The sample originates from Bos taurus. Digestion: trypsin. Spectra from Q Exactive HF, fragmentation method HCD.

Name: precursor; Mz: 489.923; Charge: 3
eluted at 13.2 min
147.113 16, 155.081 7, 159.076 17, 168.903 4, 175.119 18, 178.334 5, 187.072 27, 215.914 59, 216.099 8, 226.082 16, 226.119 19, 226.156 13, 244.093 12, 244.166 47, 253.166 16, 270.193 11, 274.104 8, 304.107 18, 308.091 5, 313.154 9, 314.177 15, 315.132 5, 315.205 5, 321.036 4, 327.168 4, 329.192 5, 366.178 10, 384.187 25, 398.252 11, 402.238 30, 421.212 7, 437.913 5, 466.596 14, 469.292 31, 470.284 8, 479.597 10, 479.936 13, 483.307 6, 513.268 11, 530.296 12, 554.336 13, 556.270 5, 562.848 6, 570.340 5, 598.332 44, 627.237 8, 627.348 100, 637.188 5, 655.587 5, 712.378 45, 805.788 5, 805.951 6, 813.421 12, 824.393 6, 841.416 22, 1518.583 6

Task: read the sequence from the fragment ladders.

The precursor has m/z 489.923 and charge 3+, which gives a neutral mass of 1466.747 Da.

y ions read from the C-terminal end; the starting point is water plus a proton (19.018):
y1 147.113: +128.095 = K
y2 244.166: +97.053 = P
y3 315.205: +71.039 = A
y4 402.238: +87.033 = S
y5 530.296: +128.058 = Q
y6 627.348: +97.052 = P
Remaining mass between the last y ion and MH+: 840.41 = residues not identified by this step

With a proton (1.007) as the starting point, the b ladder from the N-terminus reads:
b2 270.193: +269.186 = a gap that fits L/I + R (order open)
b3 398.252: +128.059 = Q
b4 469.292: +71.040 = A
b5 598.332: +129.040 = E
b6 712.378: +114.046 = N
b7 841.416: +129.038 = E

The steps fix (269.186 Da)QAENEPQSAPK, where a mass stands for residues that they leave open.

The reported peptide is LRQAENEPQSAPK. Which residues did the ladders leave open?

269.186: LR, 269.185 by calculation
Calculated mass 1466.748 Da; observed 1466.747 Da.

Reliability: confident, 99%
Fragment assignments: 147.11 (y1), 159.08 (internal SA), 216.10 (internal QS), 226.08 (internal EN-H2O), 226.12 (internal PQ), 226.16 (y2-H2O), 244.09 (internal EN), 244.17 (y2), 253.17 (b2-NH3), 270.19 (b2), 313.15 (internal PQS), 314.18 (y6^2), 315.13 (internal AEN), 315.21 (y3), 384.19 (internal PQSA), 398.25 (b3), 402.24 (y4), 421.21 (b7^2), 469.29 (b4), 513.27 (y5-NH3), 530.30 (y5), 570.34 (a5), 598.33 (b5), 627.35 (y6), 712.38 (b6), 813.42 (a7), 824.39 (b7-NH3), 841.42 (b7)